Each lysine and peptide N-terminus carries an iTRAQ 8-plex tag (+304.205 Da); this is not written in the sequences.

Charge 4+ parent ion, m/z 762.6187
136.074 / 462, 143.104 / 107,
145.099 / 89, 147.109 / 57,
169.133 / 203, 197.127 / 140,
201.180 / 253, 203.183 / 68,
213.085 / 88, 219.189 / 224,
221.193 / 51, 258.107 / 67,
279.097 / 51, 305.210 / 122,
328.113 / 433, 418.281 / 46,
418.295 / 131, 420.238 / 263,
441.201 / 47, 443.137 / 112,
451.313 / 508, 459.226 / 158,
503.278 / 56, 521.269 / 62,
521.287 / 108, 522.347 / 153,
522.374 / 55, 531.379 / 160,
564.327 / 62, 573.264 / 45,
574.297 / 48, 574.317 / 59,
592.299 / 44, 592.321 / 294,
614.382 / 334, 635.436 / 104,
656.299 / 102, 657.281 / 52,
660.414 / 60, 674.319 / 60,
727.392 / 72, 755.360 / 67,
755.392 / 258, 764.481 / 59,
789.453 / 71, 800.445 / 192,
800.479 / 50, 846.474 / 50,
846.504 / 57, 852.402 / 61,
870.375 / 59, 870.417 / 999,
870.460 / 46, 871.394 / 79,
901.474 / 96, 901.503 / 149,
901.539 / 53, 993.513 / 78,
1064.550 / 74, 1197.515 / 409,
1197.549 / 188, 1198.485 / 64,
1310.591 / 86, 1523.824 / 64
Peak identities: y1 = 451.313, y2 = 614.382, y4 = 800.445, y5 = 901.503, y6 = 1064.550, b1 = 420.238, b2 = 521.287, b3 = 592.321, b4 = 755.392, b5 = 870.417, b8 = 1197.515, b9 = 1310.591, y7-H2O²⁺ = 574.297, b2-H2O = 503.278, b3-H2O = 574.317, b5-H2O = 852.402, a3 = 564.327, a4 = 727.392, int. PV-CO = 169.133, int. PV = 197.127, int. DP = 213.085, int. YD = 279.097, int. DPD = 328.113, int. PDDI = 441.201, int. DPDD = 443.137, int. PVFD = 459.226, int. PVFDN = 573.264, Y immonium = 136.074, intact tag = 305.210
Call: DTAYDPDDIPVFDNTYTGEYK, 99%
Mods: only the fixed ones
Formula: C123[13C]14H199N29[15N]2O47
Theoretical neutral mass: 3046.4545 Da
Error: -2.9 ppm
Explained intensity: 66%
Bond coverage: 12 of 20
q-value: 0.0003
Protein: S-layer protein (TEU_07190, A0A097QUH3)
Position in protein: 90-110
Organism: Thermococcus eurythermalis

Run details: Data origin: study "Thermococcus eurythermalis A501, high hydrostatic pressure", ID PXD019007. Source organism: Thermococcus eurythermalis. Sample conditions: strain: A501; material: cells; medium: Thermococcales rich medium; genome: CP008887-CP008888. The enzyme used for digestion was trypsin. The experiment used TripleTOF 5600 as its mass spectrometer.